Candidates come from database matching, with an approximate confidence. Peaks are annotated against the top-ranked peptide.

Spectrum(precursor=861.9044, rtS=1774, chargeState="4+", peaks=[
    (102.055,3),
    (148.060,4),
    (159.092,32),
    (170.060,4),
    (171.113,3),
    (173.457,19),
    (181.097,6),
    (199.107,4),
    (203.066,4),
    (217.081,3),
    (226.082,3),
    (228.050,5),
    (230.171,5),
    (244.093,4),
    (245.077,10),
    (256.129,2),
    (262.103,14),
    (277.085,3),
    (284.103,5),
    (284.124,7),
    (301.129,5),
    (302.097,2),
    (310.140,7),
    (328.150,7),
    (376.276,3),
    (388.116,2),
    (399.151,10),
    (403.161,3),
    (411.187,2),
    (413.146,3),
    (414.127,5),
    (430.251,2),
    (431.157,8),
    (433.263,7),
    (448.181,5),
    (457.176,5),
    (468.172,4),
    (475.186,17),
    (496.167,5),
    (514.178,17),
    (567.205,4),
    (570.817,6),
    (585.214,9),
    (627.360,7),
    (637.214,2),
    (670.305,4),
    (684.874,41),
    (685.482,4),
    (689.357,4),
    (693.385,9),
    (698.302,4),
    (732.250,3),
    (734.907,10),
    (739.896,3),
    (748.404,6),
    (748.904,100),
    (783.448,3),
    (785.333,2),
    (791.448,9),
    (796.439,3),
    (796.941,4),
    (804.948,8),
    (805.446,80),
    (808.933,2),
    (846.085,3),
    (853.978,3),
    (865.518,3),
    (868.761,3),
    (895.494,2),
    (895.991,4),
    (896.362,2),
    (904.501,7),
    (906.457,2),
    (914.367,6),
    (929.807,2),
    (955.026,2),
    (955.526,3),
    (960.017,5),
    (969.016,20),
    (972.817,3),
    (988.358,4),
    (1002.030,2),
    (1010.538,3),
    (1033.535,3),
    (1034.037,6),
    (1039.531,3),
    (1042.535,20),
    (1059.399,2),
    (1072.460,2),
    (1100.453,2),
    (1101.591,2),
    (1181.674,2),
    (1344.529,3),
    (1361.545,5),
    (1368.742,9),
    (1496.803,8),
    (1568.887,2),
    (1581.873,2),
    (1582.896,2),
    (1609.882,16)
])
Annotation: 148.060 (y1 +E), 262.103 (y2 +N), 448.181 (y3 +W), 1361.545 (y12), 865.518 (b3 +(tmt)-YK(tmt)D), 433.263 (b3++), 570.817 (b6++ +STS), 627.360 (b7++ +L), 1368.742 (b8 +D), 684.874 (b8++), 1496.803 (b9 +Q), 748.904 (b9++), 1609.882 (b10 +L), 805.446 (b10++), 853.978 (b11++ +P), 904.501 (b12++ +T), 969.016 (b13++ +E), 1042.535 (b14++ +M(ox)), 244.093 (y2-H2O), 245.077 (y2-NH3), 431.157 (y3-NH3), 1344.529 (y12-NH3), 739.896 (b9-H2O++), 796.439 (b10-H2O++), 895.494 (b12-H2O++), 895.991 (b12-NH3++), 960.017 (b13-H2O++), 1033.535 (b14-H2O++), 171.113 (PT-CO internal), 181.097 (PT-H2O internal), 199.107 (PT internal), 203.066 (DS internal), 217.081 (SE internal), 277.085 (EM(ox) internal), 284.124 (PGE internal), 301.129 (WN internal), 302.097 (GED internal), 310.140 (PTE-H2O internal), 328.150 (PTE internal), 399.151 (PGED internal), 403.161 (SEW internal), 475.186 (PTEM(ox) internal), 514.178 (PGEDD internal), 585.214 (PGEDDA internal), 102.055 (imm(E)), 159.092 (imm(W)), 230.171 (tag ion), 796.941 (b10-H2O++ isotope), 1034.037 (b14-H2O++ isotope)
Plausible peptides:
  (tmt)-YK(tmt)DSTSLDQLPTEM(ox)PGEDDALSEWNE [firm, 99%]
Calculated mass: 3443.5968 Da
Intensity explained: 74%
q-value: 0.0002
Neutral mass: 3443.588 Da
Residues whose order the peaks leave open: Y1-D3, S4-S6, P15-E23

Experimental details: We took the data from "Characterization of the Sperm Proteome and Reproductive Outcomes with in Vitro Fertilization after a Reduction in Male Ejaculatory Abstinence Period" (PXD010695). Species: Homo sapiens. Experimental condition: material: sperm from semen; clinical group: normal. The sample was digested using trypsin. Spectra were recorded on Orbitrap Fusion using HCD fragmentation.